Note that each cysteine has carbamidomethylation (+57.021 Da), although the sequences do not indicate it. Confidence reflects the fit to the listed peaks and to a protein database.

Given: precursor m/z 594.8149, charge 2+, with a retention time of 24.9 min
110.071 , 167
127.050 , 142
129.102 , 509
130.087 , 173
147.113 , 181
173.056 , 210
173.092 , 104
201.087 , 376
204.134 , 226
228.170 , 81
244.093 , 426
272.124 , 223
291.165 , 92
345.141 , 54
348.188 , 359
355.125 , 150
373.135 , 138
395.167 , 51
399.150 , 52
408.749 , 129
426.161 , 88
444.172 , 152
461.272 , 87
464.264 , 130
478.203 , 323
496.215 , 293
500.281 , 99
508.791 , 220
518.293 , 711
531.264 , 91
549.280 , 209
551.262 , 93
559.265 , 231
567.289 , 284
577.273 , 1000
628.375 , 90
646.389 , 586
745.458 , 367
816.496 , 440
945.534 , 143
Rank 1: GDAEAVKGIGSGK
ID confidence: firm, 99%
Calculated mass: 1187.6146 Da | Precursor error: +0.5 ppm | Share of listed intensity explained: 69% | Source protein: Legumain (LGMN, Q99538) | Protein's organism: Homo sapiens | Observed mass: 1187.615 Da | Order taken from the database: G1-D2
Peak assignments:
110.071 , 167 ?
127.050 , 142 ?
129.102 , 509 y1-H2O
130.087 , 173 y1-NH3
147.113 , 181 y1
173.056 , 210 b2
173.092 , 104 AE-CO internal
201.087 , 376 AE internal
204.134 , 226 y2
228.170 , 81 VK internal
244.093 , 426 b3
272.124 , 223 AEA internal
291.165 , 92 y3
345.141 , 54 a4
348.188 , 359 y4
355.125 , 150 b4-H2O
373.135 , 138 b4
395.167 , 51 ?
399.150 , 52 ?
408.749 , 129 y9^2
426.161 , 88 b5-H2O
444.172 , 152 b5
461.272 , 87 y5
464.264 , 130 y10-H2O^2
478.203 , 323 ?
496.215 , 293 ?
500.281 , 99 y6-H2O
508.791 , 220 y11^2
518.293 , 711 y6
531.264 , 91 ?
549.280 , 209 ?
551.262 , 93 ?
559.265 , 231 ?
567.289 , 284 ?
577.273 , 1000 ?
628.375 , 90 y7-H2O
646.389 , 586 y7
745.458 , 367 y8
816.496 , 440 y9
945.534 , 143 y10

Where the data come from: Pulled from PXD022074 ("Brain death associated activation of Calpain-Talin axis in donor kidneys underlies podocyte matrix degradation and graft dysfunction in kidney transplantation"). Sample from Homo sapiens. Sample details: run type: fraction series; material: kidney cortex biopsy, pooled; fraction: gel slice 16. Proteins were cut into peptides with trypsin. Spectra from Q Exactive HF.